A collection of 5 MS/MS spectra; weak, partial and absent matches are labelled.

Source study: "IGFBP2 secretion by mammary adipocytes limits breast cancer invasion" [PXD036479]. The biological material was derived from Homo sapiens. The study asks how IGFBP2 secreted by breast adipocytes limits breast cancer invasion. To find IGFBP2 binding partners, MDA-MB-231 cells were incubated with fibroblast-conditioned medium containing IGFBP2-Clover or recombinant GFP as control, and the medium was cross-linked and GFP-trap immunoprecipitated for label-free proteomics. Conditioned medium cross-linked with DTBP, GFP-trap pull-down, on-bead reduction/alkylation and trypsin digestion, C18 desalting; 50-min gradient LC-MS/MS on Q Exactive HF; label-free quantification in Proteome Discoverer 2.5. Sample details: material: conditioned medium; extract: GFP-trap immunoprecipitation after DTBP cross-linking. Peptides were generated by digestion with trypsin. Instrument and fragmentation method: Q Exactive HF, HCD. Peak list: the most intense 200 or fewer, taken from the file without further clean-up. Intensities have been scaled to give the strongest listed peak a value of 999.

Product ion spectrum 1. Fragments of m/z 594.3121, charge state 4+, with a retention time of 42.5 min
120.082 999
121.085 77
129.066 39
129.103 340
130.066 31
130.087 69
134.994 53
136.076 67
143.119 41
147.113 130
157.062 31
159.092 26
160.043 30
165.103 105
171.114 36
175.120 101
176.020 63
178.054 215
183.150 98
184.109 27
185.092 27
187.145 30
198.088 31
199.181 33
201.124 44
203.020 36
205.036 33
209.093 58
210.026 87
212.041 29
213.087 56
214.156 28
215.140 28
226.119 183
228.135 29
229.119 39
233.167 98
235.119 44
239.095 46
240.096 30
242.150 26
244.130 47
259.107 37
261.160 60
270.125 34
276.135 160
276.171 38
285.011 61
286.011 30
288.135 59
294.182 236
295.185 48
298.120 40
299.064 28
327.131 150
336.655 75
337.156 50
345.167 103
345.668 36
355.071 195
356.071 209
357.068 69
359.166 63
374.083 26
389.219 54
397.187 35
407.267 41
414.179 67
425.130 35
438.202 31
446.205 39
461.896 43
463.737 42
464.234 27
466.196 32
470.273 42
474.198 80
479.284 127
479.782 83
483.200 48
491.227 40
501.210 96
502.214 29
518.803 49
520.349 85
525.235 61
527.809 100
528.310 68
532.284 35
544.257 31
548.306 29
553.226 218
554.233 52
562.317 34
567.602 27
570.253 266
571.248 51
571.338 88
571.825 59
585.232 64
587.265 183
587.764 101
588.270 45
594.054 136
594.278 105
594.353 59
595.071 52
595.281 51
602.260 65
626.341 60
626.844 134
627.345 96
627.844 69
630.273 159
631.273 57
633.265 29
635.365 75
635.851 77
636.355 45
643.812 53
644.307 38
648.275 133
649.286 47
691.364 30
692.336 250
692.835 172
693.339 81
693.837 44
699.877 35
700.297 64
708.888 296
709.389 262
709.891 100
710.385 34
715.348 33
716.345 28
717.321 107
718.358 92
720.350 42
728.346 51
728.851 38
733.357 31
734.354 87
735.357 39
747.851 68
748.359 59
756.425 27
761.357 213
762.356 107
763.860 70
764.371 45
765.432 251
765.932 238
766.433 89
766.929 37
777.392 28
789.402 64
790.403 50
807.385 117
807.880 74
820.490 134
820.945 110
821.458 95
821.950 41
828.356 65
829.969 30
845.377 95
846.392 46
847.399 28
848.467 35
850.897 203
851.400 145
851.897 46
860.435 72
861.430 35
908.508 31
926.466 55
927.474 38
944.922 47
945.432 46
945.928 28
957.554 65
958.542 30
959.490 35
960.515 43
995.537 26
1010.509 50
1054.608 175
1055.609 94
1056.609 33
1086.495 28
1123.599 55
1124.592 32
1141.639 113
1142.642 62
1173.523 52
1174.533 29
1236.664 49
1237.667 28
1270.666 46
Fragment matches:
147.113 y1 +K
294.182 y2 +F
407.267 y3 +L
520.349 y4 +L
820.490 y7 +GKD
957.554 y8 +H
479.284 y8++
1054.608 y9 +P
527.809 y9++
1141.639 y10 +S
708.888 y12++ +FQ
765.432 y13++ +L
244.130 b2 +DK
570.253 b5 +PDN
717.321 b6 +F
359.166 b6++
845.377 b7 +Q
129.103 y1-H2O
130.087 y1-NH3
276.171 y2-H2O
470.273 y8-H2O++
518.803 y9-H2O++
562.317 y10-H2O++
626.341 y11-H2O++
626.844 y11-NH3++
699.877 y12-H2O++
756.425 y13-H2O++
820.945 y14-NH3++
226.119 b2-H2O
438.202 b4-H2O
553.226 b5-NH3
700.297 b6-NH3
828.356 b7-NH3
185.092 int. SP
201.124 int. DL-CO
213.087 int. PD
214.156 int. QL-CO
229.119 int. DL
233.167 int. LF-CO
235.119 int. PH
242.150 int. QL
261.160 int. LF
276.135 int. FQ
327.131 int. PDN
389.219 int. FQL
474.198 int. PDNF
602.260 int. PDNFQ
120.082 Imm-F
121.085 Imm-F isotope
295.185 y2 isotope
479.782 y8++ isotope
528.310 y9++ isotope
554.233 b5-NH3 isotope
627.345 y11-NH3++ isotope
627.844 y11-NH3++ 2nd isotope
709.389 y12++ isotope
709.891 y12++ 2nd isotope
765.932 y13++ isotope
766.433 y13++ 2nd isotope
766.929 y13++ 3rd isotope
1055.609 y9 isotope
1056.609 y9 2nd isotope
1142.642 y10 isotope
Assignment: DKPDNFQLFQSPHGKDLLFK [very strong]
Elemental formula: C110H164N28O31 | Theoretical neutral mass: 2373.2117 Da | Bonds covered: 13 of 19 | Source protein: Serotransferrin (TF, Q29443) | Precursor neutral mass: 2373.219 Da

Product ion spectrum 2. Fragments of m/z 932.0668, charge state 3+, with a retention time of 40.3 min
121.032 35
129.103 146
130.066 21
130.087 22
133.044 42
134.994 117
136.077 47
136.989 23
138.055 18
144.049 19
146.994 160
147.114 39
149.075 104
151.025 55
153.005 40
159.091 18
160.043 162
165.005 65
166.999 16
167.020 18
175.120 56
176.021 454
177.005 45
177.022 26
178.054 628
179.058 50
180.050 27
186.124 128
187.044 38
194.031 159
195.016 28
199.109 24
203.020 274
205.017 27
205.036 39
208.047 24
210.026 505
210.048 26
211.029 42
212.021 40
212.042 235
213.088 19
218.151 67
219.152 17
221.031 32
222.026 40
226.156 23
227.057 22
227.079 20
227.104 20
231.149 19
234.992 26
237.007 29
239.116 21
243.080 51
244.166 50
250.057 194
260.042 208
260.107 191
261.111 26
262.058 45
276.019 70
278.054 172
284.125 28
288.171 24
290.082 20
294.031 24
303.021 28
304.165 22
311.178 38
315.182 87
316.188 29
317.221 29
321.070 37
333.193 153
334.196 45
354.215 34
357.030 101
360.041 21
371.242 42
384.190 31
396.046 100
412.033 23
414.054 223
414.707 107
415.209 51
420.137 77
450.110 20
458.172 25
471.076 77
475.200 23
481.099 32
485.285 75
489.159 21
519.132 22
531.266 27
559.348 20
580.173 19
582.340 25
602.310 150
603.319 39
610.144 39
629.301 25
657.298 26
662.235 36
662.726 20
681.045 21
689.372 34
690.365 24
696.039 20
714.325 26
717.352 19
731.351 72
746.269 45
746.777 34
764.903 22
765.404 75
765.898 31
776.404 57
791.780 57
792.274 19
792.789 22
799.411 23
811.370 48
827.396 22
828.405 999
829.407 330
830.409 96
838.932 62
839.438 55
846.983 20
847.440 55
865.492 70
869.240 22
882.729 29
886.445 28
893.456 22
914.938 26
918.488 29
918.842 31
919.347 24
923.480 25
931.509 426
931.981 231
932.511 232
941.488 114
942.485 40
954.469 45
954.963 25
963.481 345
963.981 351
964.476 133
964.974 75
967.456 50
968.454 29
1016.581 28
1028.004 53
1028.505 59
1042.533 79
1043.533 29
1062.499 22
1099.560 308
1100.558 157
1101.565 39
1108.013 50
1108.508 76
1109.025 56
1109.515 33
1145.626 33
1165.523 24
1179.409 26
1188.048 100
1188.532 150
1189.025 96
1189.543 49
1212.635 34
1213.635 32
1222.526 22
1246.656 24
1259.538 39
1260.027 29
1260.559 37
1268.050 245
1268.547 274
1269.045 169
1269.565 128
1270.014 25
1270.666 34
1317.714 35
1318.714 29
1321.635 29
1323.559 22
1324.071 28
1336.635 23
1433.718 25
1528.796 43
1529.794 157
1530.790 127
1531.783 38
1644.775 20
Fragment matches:
175.120 y1 +R
371.242 y3 +PV
186.124 y3++
531.266 y4 +C[+57.0215]
602.310 y5 +A
731.351 y6 +E
828.405 y7 +P
414.707 y7++
941.488 y8 +I
1042.533 y9 +T
1099.560 y10 +G
1212.635 y11 +I
886.445 y15++
963.481 y17++ +PG
1028.004 y18++ +E
1108.013 y19++ +C[+57.0215]
1188.048 y20++ +C[+57.0215]
1268.050 y21++ +C[+57.0215]
260.107 b2 +MQ
420.137 b3 +C[+57.0215]
580.173 b4 +C[+57.0215]
869.240 b6 +C[+57.0215]E
1179.409 b9 +PGR
791.780 b12++ +C[+57.0215]WG
354.215 y3-NH3
714.325 y6-NH3
811.370 y7-NH3
923.480 y8-H2O
954.469 y17-H2O++
1259.538 y21-NH3++
1323.559 y22-NH3++
243.080 b2-NH3
918.842 b15-NH3++
284.125 int. EPG
450.110 int. C[+57.0215]C[+57.0215]E
458.172 int. PEAC[+57.0215]
481.099 int. C[+57.0215]C[+57.0215]C[+57.0215]
610.144 int. C[+57.0215]C[+57.0215]C[+57.0215]E
657.298 int. PGRC[+57.0215]W
133.044 Imm-C(cam)
159.091 Imm-W
261.111 b2 isotope
415.209 y7++ isotope
603.319 y5 isotope
829.407 y7 isotope
830.409 y7 2nd isotope
919.347 b15-NH3++ isotope
942.485 y8 isotope
954.963 y17-H2O++ isotope
963.981 y17++ isotope
964.476 y17++ 2nd isotope
964.974 y17++ 3rd isotope
1028.505 y18++ isotope
1043.533 y9 isotope
1100.558 y10 isotope
1101.565 y10 2nd isotope
1108.508 y19++ isotope
1213.635 y11 isotope
1268.547 y21++ isotope
1269.045 y21++ 2nd isotope
1324.071 y22-NH3++ isotope
Assignment: MQC[+57.0215]C[+57.0215]C[+57.0215]EPGRC[+57.0215]WGIGTIPEAC[+57.0215]PVR [very strong]
Elemental formula: C113H180N36O35S6 | Theoretical neutral mass: 2793.1736 Da | Bonds covered: 17 of 22 | Source protein: Fibrillin-2 (FBN2, P35556) | Precursor neutral mass: 2793.179 Da

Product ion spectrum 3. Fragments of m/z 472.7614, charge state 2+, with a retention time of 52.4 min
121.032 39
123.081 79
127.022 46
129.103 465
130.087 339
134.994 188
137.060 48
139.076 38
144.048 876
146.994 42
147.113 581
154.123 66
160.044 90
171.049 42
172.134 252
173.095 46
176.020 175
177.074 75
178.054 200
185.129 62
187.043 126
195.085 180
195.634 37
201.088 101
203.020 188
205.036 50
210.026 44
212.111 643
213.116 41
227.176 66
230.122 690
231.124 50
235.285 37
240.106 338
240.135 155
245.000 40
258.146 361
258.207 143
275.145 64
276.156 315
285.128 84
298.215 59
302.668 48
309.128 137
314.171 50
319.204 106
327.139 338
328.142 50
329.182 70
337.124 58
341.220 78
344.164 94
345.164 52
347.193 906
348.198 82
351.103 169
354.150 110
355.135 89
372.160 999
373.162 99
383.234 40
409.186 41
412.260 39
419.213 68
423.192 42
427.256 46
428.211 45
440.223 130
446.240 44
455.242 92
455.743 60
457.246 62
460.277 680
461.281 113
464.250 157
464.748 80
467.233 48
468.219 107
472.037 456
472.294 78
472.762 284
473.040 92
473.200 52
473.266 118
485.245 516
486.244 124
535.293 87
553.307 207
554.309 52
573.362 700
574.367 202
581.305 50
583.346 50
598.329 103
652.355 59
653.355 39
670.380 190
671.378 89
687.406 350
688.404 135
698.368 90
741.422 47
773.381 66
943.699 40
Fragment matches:
147.113 y1 +K
347.193 y3 +EA
460.277 y4 +L
573.362 y5 +L
372.160 b3 +[-17.0265]-QLM[+15.9949]
485.245 b4 +L
598.329 b5 +L
129.103 y1-H2O
130.087 y1-NH3
329.182 y3-H2O
354.150 b3-H2O
355.135 b3-NH3
467.233 b4-H2O
468.219 b4-NH3
581.305 b5-NH3
344.164 a3
457.246 a4
464.250 prec-NH3++
472.762 prec++
314.171 int. LEA
427.256 int. LLEA
348.198 y3 isotope
373.162 b3 isotope
461.281 y4 isotope
464.748 prec-NH3++ isotope
473.266 prec++ isotope
486.244 b4 isotope
574.367 y5 isotope
Assignment: [-17.0265]-QLM[+15.9949]LLEAK [very weak]; alternatively [-17.0265]-QLM[+15.9949]LLAEK [very weak]
Precursor neutral mass: 943.508 Da

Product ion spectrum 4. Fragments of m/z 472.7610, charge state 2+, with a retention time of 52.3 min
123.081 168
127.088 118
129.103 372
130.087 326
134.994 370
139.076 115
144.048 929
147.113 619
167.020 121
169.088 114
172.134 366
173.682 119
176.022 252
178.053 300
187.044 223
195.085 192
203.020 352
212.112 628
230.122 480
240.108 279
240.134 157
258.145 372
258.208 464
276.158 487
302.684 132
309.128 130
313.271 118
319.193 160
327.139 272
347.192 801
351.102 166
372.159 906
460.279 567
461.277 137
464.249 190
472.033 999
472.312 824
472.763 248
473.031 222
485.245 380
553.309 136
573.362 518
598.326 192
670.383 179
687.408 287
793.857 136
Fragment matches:
147.113 y1 +K
347.192 y3 +EA
460.279 y4 +L
573.362 y5 +L
372.159 b3 +[-17.0265]-QLM[+15.9949]
485.245 b4 +L
598.326 b5 +L
129.103 y1-H2O
130.087 y1-NH3
464.249 prec-NH3++
472.763 prec++
Assignment: [-17.0265]-QLM[+15.9949]LLEAK [very weak]; alternatively [-17.0265]-QLM[+15.9949]LLAEK [very weak]
Precursor neutral mass: 943.507 Da

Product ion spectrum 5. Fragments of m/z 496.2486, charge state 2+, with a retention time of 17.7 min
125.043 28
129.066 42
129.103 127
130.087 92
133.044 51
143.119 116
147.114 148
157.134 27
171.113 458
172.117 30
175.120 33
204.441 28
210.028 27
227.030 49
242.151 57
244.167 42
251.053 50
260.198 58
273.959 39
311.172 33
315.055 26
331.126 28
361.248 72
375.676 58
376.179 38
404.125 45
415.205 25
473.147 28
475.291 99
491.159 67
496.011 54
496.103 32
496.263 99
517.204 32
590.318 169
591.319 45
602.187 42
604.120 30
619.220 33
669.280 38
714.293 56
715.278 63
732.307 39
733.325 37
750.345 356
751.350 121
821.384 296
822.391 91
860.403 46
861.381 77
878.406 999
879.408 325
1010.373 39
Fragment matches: no ion series assigned
Assignment: no confident match
Precursor neutral mass: 990.483 Da